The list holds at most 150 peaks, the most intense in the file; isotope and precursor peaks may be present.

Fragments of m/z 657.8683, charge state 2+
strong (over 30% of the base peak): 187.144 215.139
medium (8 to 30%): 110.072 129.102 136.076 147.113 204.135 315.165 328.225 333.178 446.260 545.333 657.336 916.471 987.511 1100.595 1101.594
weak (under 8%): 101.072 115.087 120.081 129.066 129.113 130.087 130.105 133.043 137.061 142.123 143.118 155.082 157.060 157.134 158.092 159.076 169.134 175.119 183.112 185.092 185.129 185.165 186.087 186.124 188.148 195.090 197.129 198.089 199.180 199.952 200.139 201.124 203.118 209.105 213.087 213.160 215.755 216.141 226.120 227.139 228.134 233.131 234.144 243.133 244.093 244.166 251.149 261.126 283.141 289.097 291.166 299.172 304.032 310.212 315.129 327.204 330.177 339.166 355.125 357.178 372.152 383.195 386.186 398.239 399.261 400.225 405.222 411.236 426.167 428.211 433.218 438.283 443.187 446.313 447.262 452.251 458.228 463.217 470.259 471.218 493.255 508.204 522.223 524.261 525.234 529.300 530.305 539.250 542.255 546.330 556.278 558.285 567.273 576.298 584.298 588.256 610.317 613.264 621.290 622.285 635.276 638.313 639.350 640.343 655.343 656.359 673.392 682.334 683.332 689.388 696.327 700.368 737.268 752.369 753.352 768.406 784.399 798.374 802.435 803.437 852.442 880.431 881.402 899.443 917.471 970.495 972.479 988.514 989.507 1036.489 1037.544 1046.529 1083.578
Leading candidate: TILANEQVIEGK
ID confidence: 0.99
Modifications: none
Theoretical neutral mass: 1313.7191 Da
Explained intensity: 64%
Bonds covered: 10 of 11
Species: Helicobacter cinaedi
Measured neutral mass: 1313.722 Da
Explained peaks: y1+ (147.113), y2+ (204.135), y3+ (333.178), y4+ (446.260), y5+ (545.333), y6+ (673.392), y7+ (802.435), y8+ (916.471), y9+ (987.511), y10+ (1100.595), b2+ (215.139), b3+ (328.225), b4+ (399.261), y1-H2O+ (129.102), y1-NH3+ (130.087), y2-H2O+ (186.124), y3-H2O+ (315.165), y8-NH3+ (899.443), y9-NH3+ (970.495), y10-NH3+ (1083.578), b2-H2O+ (197.129), b3-H2O+ (310.212), b8-NH3+ (852.442), a2+ (187.144), internal LA-CO (157.134), internal AN-CO (158.092), internal LA (185.129), internal VI-CO (185.165), internal AN (186.087), internal QV-CO (200.139), internal VI (213.160), internal QV (228.134), internal IE (243.133), internal NE (244.093), internal LAN (299.172), internal ANE (315.129), internal EQV-H2O (339.166), internal EQV (357.178), internal NEQ (372.152), internal ANEQ (443.187), internal EQVI (470.259), internal NEQV (471.218), immonium Q (101.072), y1-H2O+ isotope (130.105), a2+ isotope (188.148), b2+ isotope (216.141), y4+ isotope (447.262), y7+ isotope (803.437), y8+ isotope (917.471), y9+ isotope (988.514), y10+ isotope (1101.594)

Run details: Material from Helicobacter cinaedi CCUG 18818 = ATCC BAA-847 was analysed. Experimental condition: strain: ATCC BAA-847. Enzyme used for proteolysis: trypsin. Data were collected on Q Exactive HF.